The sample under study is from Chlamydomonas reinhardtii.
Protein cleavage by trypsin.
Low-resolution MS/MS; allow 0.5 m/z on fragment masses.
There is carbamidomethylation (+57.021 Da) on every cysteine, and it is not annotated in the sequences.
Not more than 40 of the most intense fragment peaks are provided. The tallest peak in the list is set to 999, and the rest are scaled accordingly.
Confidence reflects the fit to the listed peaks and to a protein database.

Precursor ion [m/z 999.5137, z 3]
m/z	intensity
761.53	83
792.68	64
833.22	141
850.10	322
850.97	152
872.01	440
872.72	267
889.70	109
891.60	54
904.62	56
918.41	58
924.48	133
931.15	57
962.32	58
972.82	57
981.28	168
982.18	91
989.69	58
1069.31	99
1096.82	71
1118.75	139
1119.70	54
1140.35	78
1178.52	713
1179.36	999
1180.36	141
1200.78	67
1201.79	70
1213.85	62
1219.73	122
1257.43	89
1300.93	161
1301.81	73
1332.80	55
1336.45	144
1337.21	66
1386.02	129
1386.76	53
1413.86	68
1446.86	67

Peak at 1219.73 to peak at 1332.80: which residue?
The spacing comes out at 113.07. That corresponds to leucine or isoleucine (L/I), residue mass 113.08.

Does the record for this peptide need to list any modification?
No modification to report.

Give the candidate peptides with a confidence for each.
ILVASSFSHMLNLHNLTEEVNSSQIGR
Confidence: firm

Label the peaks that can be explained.
761.53: y7, 792.68: y14++, 833.22: b15++, 889.70: b16++, 924.48: y25+++ or b9-H2O, 931.15: b17-H2O++, 989.69: y9, 1069.31: b19++, 1096.82: y19++, 1118.75: y10 or b20++, 1140.35: y20++, 1201.79: y11-H2O, 1213.85: y21++, 1219.73: y11, 1257.43: y22++, 1300.93: y23++ or b12, 1332.80: y12, 1336.45: y24++, 1386.02: y25++, 1413.86: b13, 1446.86: y13